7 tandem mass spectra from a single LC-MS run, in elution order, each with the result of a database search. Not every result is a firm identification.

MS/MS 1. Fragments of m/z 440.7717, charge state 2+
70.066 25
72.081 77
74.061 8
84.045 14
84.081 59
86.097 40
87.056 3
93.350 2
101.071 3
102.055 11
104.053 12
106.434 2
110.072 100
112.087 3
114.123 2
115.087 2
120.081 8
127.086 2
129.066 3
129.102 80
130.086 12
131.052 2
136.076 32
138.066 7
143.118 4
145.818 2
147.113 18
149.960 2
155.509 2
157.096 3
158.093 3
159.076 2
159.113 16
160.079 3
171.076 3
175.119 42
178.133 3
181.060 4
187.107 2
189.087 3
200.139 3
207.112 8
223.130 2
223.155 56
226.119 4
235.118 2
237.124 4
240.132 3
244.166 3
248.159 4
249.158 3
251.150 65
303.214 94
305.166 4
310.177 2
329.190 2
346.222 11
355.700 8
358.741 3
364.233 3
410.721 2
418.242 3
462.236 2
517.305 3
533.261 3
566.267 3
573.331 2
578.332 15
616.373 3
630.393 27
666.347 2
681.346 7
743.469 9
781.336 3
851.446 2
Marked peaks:
175.119  y(1) +R
303.214  y(2) +K
418.242  y(3) +D
517.305  y(4) +V
630.393  y(5) +L
743.469  y(6) +L
251.150  b(2) +HL
364.233  b(3) +L
578.332  b(5) +VD
158.093  y(1)-NH3
346.222  b(3)-H2O
223.155  a(2)
72.081  imm. V
84.081  imm. K-NH3
86.097  imm. L/I
110.072  imm. H
112.087  imm. R-NH3
Shortlist: {"HLLVDKR": "secure, 98%"}
Elemental formula: C39H69N13O10
Error: -0.2 ppm
Peptide ends: one end was not made by the enzyme

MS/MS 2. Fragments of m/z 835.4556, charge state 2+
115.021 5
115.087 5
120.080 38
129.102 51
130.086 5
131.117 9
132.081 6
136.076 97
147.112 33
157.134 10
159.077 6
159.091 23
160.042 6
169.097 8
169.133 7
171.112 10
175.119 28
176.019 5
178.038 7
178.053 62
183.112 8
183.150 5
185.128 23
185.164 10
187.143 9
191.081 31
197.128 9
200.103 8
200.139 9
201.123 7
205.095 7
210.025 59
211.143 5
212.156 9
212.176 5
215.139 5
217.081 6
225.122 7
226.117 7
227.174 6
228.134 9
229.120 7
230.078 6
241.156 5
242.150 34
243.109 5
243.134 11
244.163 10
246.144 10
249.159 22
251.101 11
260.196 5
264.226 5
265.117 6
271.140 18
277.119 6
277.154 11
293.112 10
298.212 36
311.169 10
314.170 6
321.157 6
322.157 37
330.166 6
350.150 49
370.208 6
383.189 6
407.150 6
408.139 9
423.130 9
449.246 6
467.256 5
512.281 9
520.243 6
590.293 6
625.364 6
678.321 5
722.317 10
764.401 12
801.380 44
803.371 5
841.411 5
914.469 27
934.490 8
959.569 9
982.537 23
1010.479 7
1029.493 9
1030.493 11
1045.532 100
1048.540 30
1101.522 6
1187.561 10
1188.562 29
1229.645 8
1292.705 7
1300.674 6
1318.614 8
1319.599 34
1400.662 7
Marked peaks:
147.112  y(1) +K
321.157  y(2) +C(pam)
722.317  y(6)
1045.532  y(9) +PLL
1229.645  y(11) +AL
1300.674  y(12) +A
242.150  b(2) +LQ
370.208  b(3) +Q
512.281  b(5) +AA
625.364  b(6) +L
129.102  y(1)-H2O
130.086  y(1)-NH3
225.122  b(2)-NH3
Shortlist: {"LQQAALPLLSNAEC(pam)K": "probable, 90%"}
Elemental formula: C72H124N20O23S
Error: +5.8 ppm

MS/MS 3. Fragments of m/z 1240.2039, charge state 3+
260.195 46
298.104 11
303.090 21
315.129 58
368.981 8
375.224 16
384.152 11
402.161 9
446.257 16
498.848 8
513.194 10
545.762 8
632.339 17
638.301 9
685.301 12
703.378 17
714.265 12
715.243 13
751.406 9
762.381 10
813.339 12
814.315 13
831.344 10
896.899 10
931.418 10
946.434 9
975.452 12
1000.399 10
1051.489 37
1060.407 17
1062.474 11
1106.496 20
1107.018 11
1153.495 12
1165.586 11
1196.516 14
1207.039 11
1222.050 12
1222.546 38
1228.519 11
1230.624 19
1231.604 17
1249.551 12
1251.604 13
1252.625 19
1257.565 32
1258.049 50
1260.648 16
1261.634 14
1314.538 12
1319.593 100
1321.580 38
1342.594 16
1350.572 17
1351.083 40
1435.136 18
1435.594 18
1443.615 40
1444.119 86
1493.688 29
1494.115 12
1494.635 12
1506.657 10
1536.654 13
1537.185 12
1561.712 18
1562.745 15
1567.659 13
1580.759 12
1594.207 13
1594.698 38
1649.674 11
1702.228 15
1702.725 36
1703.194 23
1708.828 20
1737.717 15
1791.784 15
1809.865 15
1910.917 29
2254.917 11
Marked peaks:
260.195  y(2) +LK
375.224  y(3) +D
446.257  y(4) +A
632.339  y(5) +W
703.378  y(6) +A
1222.546  y(10)
1319.593  y(11) +P
1561.712  y(13) +NK
1791.784  y(15) +N(deam)D
1106.496  y(18)²⁺ +EYK
1258.049  y(21)²⁺ +TSD
1351.083  y(22)²⁺ +W
1444.119  y(23)²⁺ +W
1493.688  y(24)²⁺ +V
1537.185  y(25)²⁺ +S
1594.207  y(26)²⁺ +N
1702.228  y(28)²⁺ +SE
315.129  b(3) +NEA
402.161  b(4) +S
831.344  b(8)
1443.615  b(24)²⁺
1249.551  y(21)-NH3²⁺
1342.594  y(22)-NH3²⁺
1435.136  y(23)-H2O²⁺
1435.594  y(23)-NH3²⁺
298.104  b(3)-NH3
384.152  b(4)-H2O
513.194  b(5)-H2O
714.265  b(7)-H2O
715.243  b(7)-NH3
813.339  b(8)-H2O
814.315  b(8)-NH3
1000.399  b(9)-NH3
1594.698  y(26)²⁺ iso1
1702.725  y(28)²⁺ iso1
Shortlist: {"NEASENSVWWTSDEYKN(deam)DNKPC(cam)TEEAWADLK via the M+1 peak": "favoured, 65%", "NEASENSVWWTSDEYKNDN(deam)KPC(cam)TEEAWADLK via the M+1 peak": "outside chance, 25%"}

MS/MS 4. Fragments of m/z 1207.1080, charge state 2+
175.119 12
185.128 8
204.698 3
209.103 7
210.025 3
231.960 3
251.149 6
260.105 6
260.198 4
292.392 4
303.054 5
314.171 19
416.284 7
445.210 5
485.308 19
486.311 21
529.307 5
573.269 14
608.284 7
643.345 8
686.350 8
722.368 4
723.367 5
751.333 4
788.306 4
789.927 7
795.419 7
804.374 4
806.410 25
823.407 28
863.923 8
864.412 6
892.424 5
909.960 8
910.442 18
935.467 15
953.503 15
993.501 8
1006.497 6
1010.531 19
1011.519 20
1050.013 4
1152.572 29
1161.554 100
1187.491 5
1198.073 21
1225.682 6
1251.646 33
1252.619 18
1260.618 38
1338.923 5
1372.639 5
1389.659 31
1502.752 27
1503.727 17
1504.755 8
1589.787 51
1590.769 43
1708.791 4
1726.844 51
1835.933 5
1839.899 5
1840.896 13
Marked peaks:
175.119  y(1) +R
529.307  y(5)
643.345  y(7) +GG
806.410  y(8) +Y
935.467  y(9) +E
1161.554  y(11) +PE
1260.618  y(12) +V
1389.659  y(13) +E
1502.752  y(14) +L
1589.787  y(15) +S
1726.844  y(16) +H
863.923  y(16)²⁺
1839.899  y(17) +L
1050.013  y(19)²⁺ +MQ
185.128  b(2) +AI
314.171  b(3) +E
445.210  b(4) +M
573.269  b(5) +Q
686.350  b(6) +L
823.407  b(7) +H
910.442  b(8) +S
1152.572  b(10) +LE
1251.646  b(11) +V
1372.639  y(13)-NH3
892.424  b(8)-H2O
1006.497  b(9)-NH3
795.419  a(7)
1198.073  precursor-NH3²⁺
251.149  internal-LH
260.105  internal-MQ
1840.896  y(17) iso1
Shortlist: {"AIEMQLHSLEVPEEYGGPGLSR via the M+1 peak": "secure, 99%"}
Elemental formula: C105H166N28O35S

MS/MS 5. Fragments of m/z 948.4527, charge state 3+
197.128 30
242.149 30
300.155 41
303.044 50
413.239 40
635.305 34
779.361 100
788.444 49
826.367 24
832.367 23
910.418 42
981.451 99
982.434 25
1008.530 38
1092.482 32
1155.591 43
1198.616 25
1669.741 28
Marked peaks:
779.361  y(7)
910.418  y(8) +M
981.451  y(9) +A
1669.741  y(15)
300.155  b(3) +GIE
413.239  b(4) +L
1092.482  y(10)-NH3
826.367  y(15)-H2O²⁺
1155.591  b(11)-H2O
Shortlist: {"GIELIASENFVSDQVMQAMGSC(cam)LTNK via the M+1 peak": "uncertain, 55%"}

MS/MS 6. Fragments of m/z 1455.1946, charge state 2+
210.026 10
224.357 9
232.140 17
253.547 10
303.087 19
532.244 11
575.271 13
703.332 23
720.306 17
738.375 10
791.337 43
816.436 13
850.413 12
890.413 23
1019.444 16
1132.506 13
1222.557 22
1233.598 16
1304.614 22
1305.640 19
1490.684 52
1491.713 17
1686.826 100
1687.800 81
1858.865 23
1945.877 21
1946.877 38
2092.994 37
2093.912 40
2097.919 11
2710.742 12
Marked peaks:
232.140  y(2) +GR
532.244  y(5) +GQD
720.306  y(7) +GM
791.337  y(8) +A
890.413  y(9) +V
1019.444  y(10) +E
1233.598  y(12) +TL
1304.614  y(13) +A
1490.684  y(14) +W
1686.826  y(16) +PV
1858.865  y(18) +GD
1945.877  y(19) +S
2092.994  y(20) +F
575.271  b(5)
703.332  b(6) +Q
816.436  b(7) +L
1222.557  b(11)
1946.877  y(19) iso1
Shortlist: {"IPSYNQLFSGDPVWATLEVAGMGQDGR via the M+1 peak": "secure, 98%"}
Elemental formula: C129H194N34O41S

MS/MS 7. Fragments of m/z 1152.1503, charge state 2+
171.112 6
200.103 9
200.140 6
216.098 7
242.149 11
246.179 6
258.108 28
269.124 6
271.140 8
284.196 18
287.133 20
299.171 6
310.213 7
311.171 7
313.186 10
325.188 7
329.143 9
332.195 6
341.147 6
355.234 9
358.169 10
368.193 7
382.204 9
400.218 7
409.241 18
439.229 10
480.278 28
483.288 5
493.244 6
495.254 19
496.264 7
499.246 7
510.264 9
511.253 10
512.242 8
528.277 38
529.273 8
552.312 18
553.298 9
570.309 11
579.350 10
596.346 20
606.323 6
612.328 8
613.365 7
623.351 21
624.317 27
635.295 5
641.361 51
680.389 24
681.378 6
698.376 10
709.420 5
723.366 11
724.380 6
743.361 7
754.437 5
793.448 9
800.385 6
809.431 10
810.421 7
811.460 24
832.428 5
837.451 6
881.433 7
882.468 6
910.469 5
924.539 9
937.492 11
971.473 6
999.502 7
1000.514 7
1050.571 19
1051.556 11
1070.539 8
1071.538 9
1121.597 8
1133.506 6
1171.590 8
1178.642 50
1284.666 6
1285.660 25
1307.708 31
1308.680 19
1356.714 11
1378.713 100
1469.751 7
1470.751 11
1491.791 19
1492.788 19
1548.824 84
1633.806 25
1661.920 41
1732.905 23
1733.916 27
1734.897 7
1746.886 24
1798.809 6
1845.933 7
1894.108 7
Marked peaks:
246.179  y(2) +VK
409.241  y(3) +Y
480.278  y(4) +A
579.350  y(5) +V
680.389  y(6) +T
809.431  y(7) +E
937.492  y(8) +Q
1050.571  y(9) +L
1121.597  y(10) +A
1178.642  y(11) +G
1307.708  y(12) +E
1378.713  y(13) +A
1491.791  y(14) +I
1548.824  y(15) +G
1661.920  y(16) +L
1732.905  y(17) +A
171.112  b(2) +IG
284.196  b(3) +I
355.234  b(4) +A
641.361  b(7) +SQA
754.437  b(8) +L
811.460  b(9) +G
924.539  b(10) +I
552.312  b(6)-H2O
553.298  b(6)-NH3
623.351  b(7)-H2O
793.448  b(9)-H2O
613.365  a(7)
200.103  internal-QA
216.098  internal-SQ
242.149  internal-LQ
258.108  internal-QE
269.124  internal-ASQ-H2O
287.133  internal-ASQ
313.186  internal-QAL
329.143  internal-AEGA
358.169  internal-ASQA
400.218  internal-IASQ
1492.788  y(14) iso1
1733.916  y(17) iso1
Shortlist: {"IGIASQALGIAEGALQETVAYVK via the M+1 peak": "probable, 90%"}
Elemental formula: C103H172N26O33

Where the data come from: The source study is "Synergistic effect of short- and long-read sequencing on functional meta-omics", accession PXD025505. The study compares short-read, long-read and hybrid metagenomic assemblies for gene and protein prediction. For one human fecal sample from a healthy volunteer, metatranscriptomic and metaproteomic data were used to check the metagenome-based protein predictions. The single metaproteomic run is searched against the predicted protein databases. The sample: organism: human gut metagenome; material: feces; clinical group: healthy; extract: protein fraction from sequential DNA/RNA/protein extraction, in-gel tryptic digest. Protease: trypsin. Instrument used: Q Exactive HF.